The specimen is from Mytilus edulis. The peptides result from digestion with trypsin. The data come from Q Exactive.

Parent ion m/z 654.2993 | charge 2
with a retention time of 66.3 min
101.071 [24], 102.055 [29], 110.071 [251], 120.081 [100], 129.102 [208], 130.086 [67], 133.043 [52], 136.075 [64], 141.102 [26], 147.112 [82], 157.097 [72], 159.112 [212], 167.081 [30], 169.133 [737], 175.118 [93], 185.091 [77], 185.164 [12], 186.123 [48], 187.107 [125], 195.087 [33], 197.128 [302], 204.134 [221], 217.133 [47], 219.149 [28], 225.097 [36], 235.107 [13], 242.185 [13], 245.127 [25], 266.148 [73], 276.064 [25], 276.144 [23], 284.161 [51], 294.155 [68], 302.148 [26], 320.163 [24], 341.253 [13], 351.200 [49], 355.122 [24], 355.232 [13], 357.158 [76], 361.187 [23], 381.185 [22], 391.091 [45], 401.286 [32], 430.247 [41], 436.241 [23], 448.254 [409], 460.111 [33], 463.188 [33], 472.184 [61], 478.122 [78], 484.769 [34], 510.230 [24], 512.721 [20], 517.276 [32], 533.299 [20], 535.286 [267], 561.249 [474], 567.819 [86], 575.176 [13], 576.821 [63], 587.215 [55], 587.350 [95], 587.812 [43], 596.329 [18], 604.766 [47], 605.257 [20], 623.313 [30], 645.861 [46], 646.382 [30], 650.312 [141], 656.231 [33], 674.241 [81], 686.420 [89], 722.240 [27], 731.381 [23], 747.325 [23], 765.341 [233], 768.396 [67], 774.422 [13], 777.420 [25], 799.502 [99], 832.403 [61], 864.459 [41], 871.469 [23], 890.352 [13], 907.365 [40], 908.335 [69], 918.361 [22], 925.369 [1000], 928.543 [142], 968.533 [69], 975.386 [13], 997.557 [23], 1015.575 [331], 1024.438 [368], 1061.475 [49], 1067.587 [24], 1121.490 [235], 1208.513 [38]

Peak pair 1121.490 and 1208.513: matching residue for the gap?
The interval measures 87.023 and matches serine (S), residue mass 87.032.

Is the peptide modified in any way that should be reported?
Yes. Mods: carbamidomethylation on C5.

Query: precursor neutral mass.
The neutral mass is 1306.584 Da, from (m/z − 1.00728) × 2.

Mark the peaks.
147.112,y1
204.134,y2
351.200,y3
448.254,y4
535.286,y5
650.312,y6
765.341,y7
925.369,y8
463.188,y8++
1024.438,y9
512.721,y9++
1121.490,y10
561.249,y10++
1208.513,y11
604.766,y11++
187.107,b2
284.161,b3
129.102,y1-H2O
130.086,y1-NH3
186.123,y2-H2O
430.247,y4-H2O
517.276,y5-H2O
747.325,y7-H2O
907.365,y8-H2O
908.335,y8-NH3
266.148,b3-H2O
159.112,a2
157.097,internal SP-CO
167.081,internal SP-H2O
169.133,internal PV-CO
185.091,internal SP
197.128,internal PV
217.133,internal PF-CO
245.127,internal PF
276.064,internal C[Carbamidomethyl]D
302.148,internal PFG
357.158,internal PVC[Carbamidomethyl]
391.091,internal C[Carbamidomethyl]DD
472.184,internal PVC[Carbamidomethyl]D
478.122,internal C[Carbamidomethyl]DDS
587.215,internal PVC[Carbamidomethyl]DD
674.241,internal PVC[Carbamidomethyl]DDS
120.081,immonium F
133.043,immonium C(cam)

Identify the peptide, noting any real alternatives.
VSPVC[Carbamidomethyl]DDSPFGK - 99%

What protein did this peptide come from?
Uncharacterized protein (MEDL_24099, A0A8S3RLA1), residues 473 to 484; it is shared, with other genes numbering 1.

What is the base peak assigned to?
At m/z 925.369 the ion is y8, which denotes the last 8 residues (CDDSPFGK), charge 1+.